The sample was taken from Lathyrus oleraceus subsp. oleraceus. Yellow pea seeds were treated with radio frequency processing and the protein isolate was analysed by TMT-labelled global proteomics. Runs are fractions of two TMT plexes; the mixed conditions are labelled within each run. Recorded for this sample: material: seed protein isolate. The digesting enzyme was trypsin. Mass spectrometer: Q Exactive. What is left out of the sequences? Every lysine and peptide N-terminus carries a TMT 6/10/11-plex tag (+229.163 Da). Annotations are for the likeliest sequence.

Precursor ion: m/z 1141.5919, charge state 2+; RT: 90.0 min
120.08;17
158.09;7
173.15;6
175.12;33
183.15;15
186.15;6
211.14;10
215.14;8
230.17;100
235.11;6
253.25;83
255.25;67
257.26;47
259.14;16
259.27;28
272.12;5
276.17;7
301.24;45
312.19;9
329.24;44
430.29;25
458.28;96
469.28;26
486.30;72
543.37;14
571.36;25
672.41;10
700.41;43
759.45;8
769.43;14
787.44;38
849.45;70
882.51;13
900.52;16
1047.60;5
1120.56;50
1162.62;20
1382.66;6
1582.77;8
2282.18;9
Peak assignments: 175.12 is y1 +R; 276.17 is y2 +T; 486.30 is y4 +PL; 849.45 is y7 +FSE; 1120.56 is y10 +GVD; 1382.66 is y12 +FD; 1582.77 is y14 +SL; 329.24 is b1 +V; 458.28 is b2 +E; 571.36 is b3 +I; 700.41 is b4 +E; 787.44 is b5 +S; 900.52 is b6 +L; 1047.60 is b7 +F; 1162.62 is b8 +D; 158.09 is y1-NH3; 259.14 is y2-NH3; 469.28 is y4-NH3; 769.43 is b5-H2O; 882.51 is b6-H2O; 301.24 is a1; 430.29 is a2; 543.37 is a3; 672.41 is a4; 759.45 is a5; 2282.18 is prec; 183.15 is PL-CO internal; 211.14 is PL internal; 215.14 is LT internal; 235.11 is FS internal; 272.12 is DGV internal; 312.19 is PLT internal; 120.08 is imm F; 230.17 is intact tag
Top candidate: VEIESLFDGVDFSEPLTR
Confidence: very high
Mods: only the fixed ones | Mass error: +0.5 ppm | Order not shown by the fragments: G9-D11, F12-E14, P15-L16